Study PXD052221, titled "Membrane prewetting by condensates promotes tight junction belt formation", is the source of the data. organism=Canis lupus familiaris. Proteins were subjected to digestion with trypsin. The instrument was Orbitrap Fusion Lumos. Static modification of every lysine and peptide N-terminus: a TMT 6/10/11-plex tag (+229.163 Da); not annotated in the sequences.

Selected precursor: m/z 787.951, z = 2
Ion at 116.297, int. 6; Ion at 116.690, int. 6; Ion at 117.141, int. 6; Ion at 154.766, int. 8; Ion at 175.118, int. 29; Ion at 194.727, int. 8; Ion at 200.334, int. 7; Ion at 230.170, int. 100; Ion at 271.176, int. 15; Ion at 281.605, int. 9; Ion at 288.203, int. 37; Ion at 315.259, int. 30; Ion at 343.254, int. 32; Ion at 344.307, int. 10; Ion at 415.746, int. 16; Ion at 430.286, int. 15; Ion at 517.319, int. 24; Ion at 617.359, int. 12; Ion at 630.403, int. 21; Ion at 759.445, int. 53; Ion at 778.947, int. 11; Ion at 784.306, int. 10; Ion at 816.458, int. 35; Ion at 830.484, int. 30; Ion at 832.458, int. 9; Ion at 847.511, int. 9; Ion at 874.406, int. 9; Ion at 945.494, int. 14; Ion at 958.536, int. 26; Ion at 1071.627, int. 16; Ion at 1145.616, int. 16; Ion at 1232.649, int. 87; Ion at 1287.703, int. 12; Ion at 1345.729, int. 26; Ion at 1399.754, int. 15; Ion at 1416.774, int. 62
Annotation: [(175.12, "y1 +R"), (288.20, "y2 +L"), (617.36, "y5 +LSE"), (816.46, "y7 +AQ"), (945.49, "y8 +E"), (1145.62, "y10 +SL"), (1232.65, "y11 +S"), (343.25, "b1 +I"), (430.29, "b2 +S"), (517.32, "b3 +S"), (630.40, "b4 +L"), (759.45, "b5 +E"), (830.48, "b6 +A"), (958.54, "b7 +Q"), (1071.63, "b8 +L"), (1287.70, "b10 +SE"), (271.18, "y2-17"), (315.26, "a1"), (778.95, "precursor-18^2"), (230.17, "whole tag")]
Matches:
1) ISSLEAQLSELR [50%]
2) ISSIEAQLSELR [50%]
Mass alone cannot separate the I and L versions.
Measured neutral mass: 1573.887 Da